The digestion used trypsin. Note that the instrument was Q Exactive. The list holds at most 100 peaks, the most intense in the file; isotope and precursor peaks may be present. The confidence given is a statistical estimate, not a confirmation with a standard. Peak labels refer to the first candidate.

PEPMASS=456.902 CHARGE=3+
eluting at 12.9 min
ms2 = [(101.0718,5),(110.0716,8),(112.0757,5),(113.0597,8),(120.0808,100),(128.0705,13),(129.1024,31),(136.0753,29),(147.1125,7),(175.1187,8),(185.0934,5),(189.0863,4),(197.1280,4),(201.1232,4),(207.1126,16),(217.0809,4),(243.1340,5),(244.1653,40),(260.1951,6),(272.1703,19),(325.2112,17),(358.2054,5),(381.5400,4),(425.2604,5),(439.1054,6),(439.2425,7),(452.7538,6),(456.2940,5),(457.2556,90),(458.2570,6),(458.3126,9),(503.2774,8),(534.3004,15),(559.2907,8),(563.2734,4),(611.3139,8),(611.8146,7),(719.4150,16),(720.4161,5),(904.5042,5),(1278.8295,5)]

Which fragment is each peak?
- 175.1187: y1
- 272.1703: y2
- 534.3004: y4
- 719.4150: y6
- 904.5042: y8
- 452.7538: y8 2+
- 503.2774: y9 2+
- 611.3139: y11 2+
- 559.2907: y10-NH3 2+
- 207.1126: a2
- 189.0863: SE-CO internal
- 197.1280: VP internal
- 217.0809: SE internal
- 101.0718: Q immonium
- 120.0808: F immonium
- 136.0753: Y immonium
- 611.8146: y11 2+ isotope
- 720.4161: y6 isotope

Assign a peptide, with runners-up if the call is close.
FSETGQGKYVPR (prob. 99%)

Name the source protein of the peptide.
Tubulin alpha chain (AA0117_g4789, A0A4Q4NJF5, Alternaria alternata), residues 53 to 64; the same sequence is also encoded elsewhere (other genes: 3).

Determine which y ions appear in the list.
y1, y2, y4, y6, y8, y9 and y11.

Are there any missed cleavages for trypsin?
1, namely after K8.

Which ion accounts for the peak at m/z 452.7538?
m/z 452.7538 is due to y8 2+, that is, the last 8 residues (GQGKYVPR), charge 2+.